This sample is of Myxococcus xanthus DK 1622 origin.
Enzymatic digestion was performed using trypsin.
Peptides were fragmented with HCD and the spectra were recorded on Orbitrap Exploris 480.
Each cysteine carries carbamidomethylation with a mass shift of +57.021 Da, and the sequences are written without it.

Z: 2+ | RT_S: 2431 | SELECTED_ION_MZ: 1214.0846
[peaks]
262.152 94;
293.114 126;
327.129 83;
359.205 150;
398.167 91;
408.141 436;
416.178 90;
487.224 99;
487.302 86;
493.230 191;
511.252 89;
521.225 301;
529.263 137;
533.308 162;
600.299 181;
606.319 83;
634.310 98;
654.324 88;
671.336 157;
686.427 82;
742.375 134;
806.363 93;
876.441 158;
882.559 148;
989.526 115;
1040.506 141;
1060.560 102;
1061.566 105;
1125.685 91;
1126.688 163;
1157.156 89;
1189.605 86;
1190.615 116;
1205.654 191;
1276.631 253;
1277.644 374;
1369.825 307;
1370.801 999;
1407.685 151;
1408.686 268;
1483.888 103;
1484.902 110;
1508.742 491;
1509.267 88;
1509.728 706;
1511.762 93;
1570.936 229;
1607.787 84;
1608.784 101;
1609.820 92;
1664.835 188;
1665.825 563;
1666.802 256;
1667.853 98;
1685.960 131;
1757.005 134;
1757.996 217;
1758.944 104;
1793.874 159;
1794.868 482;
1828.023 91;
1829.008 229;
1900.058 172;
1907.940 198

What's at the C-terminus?
Arginine, R.

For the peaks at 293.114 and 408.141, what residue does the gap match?
For a gap of 115.027, the match is aspartate (D), with residue mass 115.027.

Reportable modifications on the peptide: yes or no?
No reportable modification.

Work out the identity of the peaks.
  262.152 y2
  533.308 y5
  876.441 y8
  989.526 y9
  1060.560 y10
  1189.605 y11
  1276.631 y12
  1407.685 y13
  1508.742 y14
  1607.787 y15
  1664.835 y16
  1793.874 y17
  293.114 b2
  408.141 b3
  521.225 b4
  634.310 b5
  493.230 a4
  606.319 a5
  1061.566 y10 13C
  1190.615 y11 13C
  1277.644 y12 13C
  1608.784 y15 13C

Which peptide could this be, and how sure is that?
YEDIIEGVTMSEALDEVTGLSR [99%]
Likely also present: DAASALAAADSLPFPFPVVVKPSR/2 at m/z 1213.66, with y3 359.205, b5 416.178, y4 487.302, b6 529.263, b7 600.299, b8 671.336, b9 742.375, y10 1125.685